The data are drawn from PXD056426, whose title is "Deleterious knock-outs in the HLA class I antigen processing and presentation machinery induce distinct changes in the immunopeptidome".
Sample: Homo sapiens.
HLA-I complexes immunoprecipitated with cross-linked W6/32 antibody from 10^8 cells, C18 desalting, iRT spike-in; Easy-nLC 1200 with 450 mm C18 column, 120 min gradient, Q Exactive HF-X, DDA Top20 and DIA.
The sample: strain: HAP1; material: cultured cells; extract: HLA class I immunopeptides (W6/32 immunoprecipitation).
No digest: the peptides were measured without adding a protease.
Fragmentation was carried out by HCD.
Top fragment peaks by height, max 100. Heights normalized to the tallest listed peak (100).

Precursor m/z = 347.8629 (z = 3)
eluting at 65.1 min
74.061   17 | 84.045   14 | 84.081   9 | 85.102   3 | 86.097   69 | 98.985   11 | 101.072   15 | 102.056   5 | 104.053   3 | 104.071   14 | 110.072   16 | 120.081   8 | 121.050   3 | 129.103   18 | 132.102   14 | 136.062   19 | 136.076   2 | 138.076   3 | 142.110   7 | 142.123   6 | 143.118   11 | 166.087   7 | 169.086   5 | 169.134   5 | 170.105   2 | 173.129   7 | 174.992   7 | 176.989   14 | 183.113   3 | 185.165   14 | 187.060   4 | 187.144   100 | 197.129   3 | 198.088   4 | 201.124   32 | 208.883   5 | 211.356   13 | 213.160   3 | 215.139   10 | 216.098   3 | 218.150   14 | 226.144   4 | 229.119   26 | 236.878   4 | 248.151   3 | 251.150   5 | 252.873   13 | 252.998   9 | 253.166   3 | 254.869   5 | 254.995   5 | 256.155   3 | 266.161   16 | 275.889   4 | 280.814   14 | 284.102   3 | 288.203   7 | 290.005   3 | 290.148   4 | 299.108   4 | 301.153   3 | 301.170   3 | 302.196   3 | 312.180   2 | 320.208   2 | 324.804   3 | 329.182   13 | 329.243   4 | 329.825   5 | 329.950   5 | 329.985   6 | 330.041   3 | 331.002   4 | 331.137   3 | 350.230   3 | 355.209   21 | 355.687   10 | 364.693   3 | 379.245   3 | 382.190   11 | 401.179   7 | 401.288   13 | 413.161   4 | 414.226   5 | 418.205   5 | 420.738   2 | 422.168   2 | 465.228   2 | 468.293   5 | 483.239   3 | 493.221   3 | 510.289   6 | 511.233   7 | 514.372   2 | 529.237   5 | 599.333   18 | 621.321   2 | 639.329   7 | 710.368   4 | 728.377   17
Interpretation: TIVEMLHKA [99%]
Mods: none
Molecular formula: C46H80N12O13S
Calculated monoisotopic mass: 1040.5689 Da
Precursor error: -1.9 ppm
Bond coverage: 6 of 8
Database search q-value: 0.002
Protein match: Mitotic checkpoint serine/threonine-protein kinase BUB1 beta (BUB1B, O60566)
Species: Homo sapiens
Measured neutral mass: 1040.567 Da
Order not shown by the fragments: T1-I2, K8-A9
Marked peaks: 187.144 -> a2, 86.097 -> imm L/I, 201.124 -> y2-17, 355.209 -> y3, 599.333 -> y5, 74.061 -> a1, 728.377 -> y6, 110.072 -> imm H, 84.045 -> imm E-18, 218.150 -> y2, 382.190 -> internal MLH, 355.687 -> y6-18(2+), 215.139 -> b2, 84.081 -> imm K-17, 511.233 -> internal EMLH, 510.289 -> internal MLHK, 414.226 -> y7(2+), 468.293 -> y4, 102.056 -> imm E, 710.368 -> y6-18, 364.693 -> y6(2+), 197.129 -> b2-18, 104.053 -> imm M, 379.245 -> internal LHK